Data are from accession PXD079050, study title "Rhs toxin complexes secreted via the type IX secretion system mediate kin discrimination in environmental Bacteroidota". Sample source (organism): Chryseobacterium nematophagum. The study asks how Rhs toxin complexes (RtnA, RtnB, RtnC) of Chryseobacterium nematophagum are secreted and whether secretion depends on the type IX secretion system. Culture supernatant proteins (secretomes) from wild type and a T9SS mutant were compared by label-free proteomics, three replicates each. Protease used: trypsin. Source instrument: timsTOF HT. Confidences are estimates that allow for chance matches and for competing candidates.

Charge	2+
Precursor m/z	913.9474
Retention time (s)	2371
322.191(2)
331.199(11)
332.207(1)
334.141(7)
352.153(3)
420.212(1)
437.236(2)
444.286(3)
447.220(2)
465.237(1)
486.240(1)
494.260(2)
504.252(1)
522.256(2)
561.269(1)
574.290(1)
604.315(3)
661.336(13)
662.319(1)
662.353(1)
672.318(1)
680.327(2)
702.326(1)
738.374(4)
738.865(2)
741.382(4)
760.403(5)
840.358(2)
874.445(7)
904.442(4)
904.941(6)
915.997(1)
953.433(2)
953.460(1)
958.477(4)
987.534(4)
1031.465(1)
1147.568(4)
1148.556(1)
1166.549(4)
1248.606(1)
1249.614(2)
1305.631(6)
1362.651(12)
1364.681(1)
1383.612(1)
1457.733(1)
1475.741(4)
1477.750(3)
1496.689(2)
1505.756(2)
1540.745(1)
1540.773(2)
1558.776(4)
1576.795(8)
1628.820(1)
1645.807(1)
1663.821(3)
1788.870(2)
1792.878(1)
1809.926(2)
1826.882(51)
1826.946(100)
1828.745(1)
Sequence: YSTLGGTC(cam)LNVGC(cam)IPSK (very high, 99%)
Mods: carbamidomethylation on C8 and carbamidomethylation on C13
Monoisotopic mass: 1825.8703 Da
Precursor mass error: +5.5 ppm
Intensity explained: 56%
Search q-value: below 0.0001
From protein: Dihydrolipoyl dehydrogenase (lpdA, A0A3M7TIV1)
Residues: 35-51
Organism: Chryseobacterium nematophagum
Order not shown by the fragments: P15-K17
Labelled peaks: 331.199 y3; 334.141 b3-H2O; 352.153 b3; 444.286 y4; 447.220 b4-H2O; 465.237 b4; 494.260 a5; 504.252 b5-H2O; 522.256 b5; 561.269 b6-H2O; 574.290 y10^2; 604.315 y5; 661.336 y6; 662.319 b7-H2O; 680.327 b7; 738.374 y14^2; 760.403 y7; 840.358 b8; 874.445 y8; 904.941 p-H2O^2; 953.433 b9; 987.534 y9; 1147.568 y10; 1148.556 b11-H2O; 1166.549 b11; 1248.606 y11; 1305.631 y12; 1362.651 y13; 1383.612 b13; 1457.733 y14-H2O; 1475.741 y14; 1496.689 b14; 1558.776 y15-H2O; 1576.795 y15; 1645.807 y16-H2O; 1663.821 y16; 1826.882 p